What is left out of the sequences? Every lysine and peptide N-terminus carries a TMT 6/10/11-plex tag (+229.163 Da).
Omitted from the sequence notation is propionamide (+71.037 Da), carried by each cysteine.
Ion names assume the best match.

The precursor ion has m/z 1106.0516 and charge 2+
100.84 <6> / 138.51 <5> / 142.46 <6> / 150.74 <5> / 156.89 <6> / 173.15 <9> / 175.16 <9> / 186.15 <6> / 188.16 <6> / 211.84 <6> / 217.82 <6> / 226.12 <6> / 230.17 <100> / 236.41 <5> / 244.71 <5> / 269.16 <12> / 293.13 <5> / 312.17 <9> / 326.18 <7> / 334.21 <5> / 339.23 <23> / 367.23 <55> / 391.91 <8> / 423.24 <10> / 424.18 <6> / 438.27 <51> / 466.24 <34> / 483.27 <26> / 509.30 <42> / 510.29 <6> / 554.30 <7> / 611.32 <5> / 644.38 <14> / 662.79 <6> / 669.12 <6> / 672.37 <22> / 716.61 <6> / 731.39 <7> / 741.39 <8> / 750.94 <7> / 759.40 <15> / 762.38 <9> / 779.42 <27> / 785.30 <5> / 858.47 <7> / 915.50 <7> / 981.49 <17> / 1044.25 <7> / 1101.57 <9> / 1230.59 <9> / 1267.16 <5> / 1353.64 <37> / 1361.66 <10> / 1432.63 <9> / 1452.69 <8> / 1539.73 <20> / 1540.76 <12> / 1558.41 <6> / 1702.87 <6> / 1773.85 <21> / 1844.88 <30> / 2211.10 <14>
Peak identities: y5 483.27 | y6 +A 554.30 | y7 +G 611.32 | y9 +PA 779.42 | y11 +MA 981.49 | y14 +GWE 1353.64 | y15 +V 1452.69 | y16 +S 1539.73 | y18 +AY 1773.85 | y19 +A 1844.88 | b1 +H 367.23 | b2 +A 438.27 | b3 +A 509.30 | b4 +Y 672.37 | b5 +S 759.40 | b6 +V 858.47 | b8 +GW 1101.57 | b10 +EM 1361.66 | y3-17 312.17 | y5-17 466.24 | y9-17 762.38 | b5-18 741.39 | a1 339.23 | precursor 2211.10 | intact tag 230.17
Interpretation: HAAYSVGWEMAPAGAPGPGR (0.99)
Modified residues: only the fixed ones
Calculated mass: 2210.0894 Da
Precursor error: -0.3 ppm
Bonds covered: 13 of 19
Protein: Immunoglobulin superfamily member 8 (Igsf8, Q8R366)
Organism: Mus musculus
Precursor neutral mass: 2210.089 Da

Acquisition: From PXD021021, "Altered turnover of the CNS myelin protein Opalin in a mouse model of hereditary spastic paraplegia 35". Sampled organism(s): Mus musculus. Sample details: material: brain myelin; mixed conditions: wild type and FA2H knockout at 6, 13 and 17 months. Peptides were generated by digestion with trypsin. The measurements were made on LTQ Orbitrap Velos. Charge deconvolution was applied to those fragments whose charge was readable.